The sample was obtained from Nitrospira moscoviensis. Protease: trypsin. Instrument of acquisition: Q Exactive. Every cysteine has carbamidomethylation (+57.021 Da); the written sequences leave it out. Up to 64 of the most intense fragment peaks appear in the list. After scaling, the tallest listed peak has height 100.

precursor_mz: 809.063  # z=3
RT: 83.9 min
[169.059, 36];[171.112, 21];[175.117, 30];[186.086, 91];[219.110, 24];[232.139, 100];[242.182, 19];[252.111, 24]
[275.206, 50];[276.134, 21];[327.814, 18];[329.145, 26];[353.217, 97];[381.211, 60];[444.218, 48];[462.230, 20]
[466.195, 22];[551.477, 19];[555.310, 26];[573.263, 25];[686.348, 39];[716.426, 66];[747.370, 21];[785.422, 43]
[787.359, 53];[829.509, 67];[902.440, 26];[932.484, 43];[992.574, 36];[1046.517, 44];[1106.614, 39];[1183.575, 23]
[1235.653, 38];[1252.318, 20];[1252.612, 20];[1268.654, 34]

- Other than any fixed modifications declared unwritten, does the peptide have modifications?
  None to report.

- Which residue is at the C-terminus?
  Arginine, i.e. R.

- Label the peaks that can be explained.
  175.12  y1
232.14  y2
444.22  y4
573.26  y5
686.35  y6
785.42  y7
932.48  y8
1046.52  y9
1183.58  y10
186.09  b2
747.37  b13^2
169.06  b2-NH3

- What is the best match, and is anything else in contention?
  GQLSDWKDALQHNFVLEPDGR
Confidence: very strong, 99%

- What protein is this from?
  mannose-1-phosphate guanylyltransferase (cpsB, A0A0K2GG84), residues 115 to 135.

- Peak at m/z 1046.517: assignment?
  Identity of m/z 1046.517: y9 - the last 9 residues (NFVLEPDGR), charge 1+.

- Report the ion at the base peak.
  Peak m/z 232.139 -> y2: the last 2 residues (GR), charge 1+.